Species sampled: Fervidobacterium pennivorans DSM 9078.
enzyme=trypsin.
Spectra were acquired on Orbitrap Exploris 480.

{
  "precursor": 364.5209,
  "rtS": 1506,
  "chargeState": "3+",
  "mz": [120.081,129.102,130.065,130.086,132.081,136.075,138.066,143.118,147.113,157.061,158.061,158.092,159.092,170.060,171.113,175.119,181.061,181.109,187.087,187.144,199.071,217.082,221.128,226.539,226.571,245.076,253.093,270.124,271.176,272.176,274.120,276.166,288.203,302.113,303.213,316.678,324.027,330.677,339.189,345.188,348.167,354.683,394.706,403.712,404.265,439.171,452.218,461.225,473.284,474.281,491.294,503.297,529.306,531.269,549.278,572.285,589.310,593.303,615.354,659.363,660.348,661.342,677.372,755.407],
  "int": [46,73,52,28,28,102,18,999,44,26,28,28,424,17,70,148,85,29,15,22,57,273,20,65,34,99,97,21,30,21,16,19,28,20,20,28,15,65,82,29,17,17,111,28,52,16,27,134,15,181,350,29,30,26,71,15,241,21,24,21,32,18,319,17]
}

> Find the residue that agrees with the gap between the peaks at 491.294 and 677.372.
Subtraction gives 186.078, which matches the residue mass of tryptophan (W) (186.079).

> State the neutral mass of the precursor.
Result 1090.541 Da; calc: (m/z − 1.00728) × 3.

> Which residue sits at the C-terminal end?
Lysine [K].

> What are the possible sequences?
GIDEWSTRK
Match confidence: near certain

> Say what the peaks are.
[(129.102, "y1-18"), (130.086, "y1-17"), (143.118, "a2"), (147.113, "y1"), (159.092, "imm(W)"), (171.113, "b2"), (217.082, "int. DE-28"), (245.076, "int. DE"), (274.120, "int. WS"), (303.213, "y2"), (330.677, "y5-17^2"), (339.189, "y5^2"), (345.188, "int. STR"), (394.706, "y6-18^2"), (403.712, "y6^2"), (404.265, "y3"), (452.218, "y7-18^2"), (461.225, "y7^2"), (473.284, "y4-18"), (491.294, "y4"), (531.269, "int. WSTR"), (659.363, "y5-18"), (660.348, "y5-17"), (677.372, "y5")]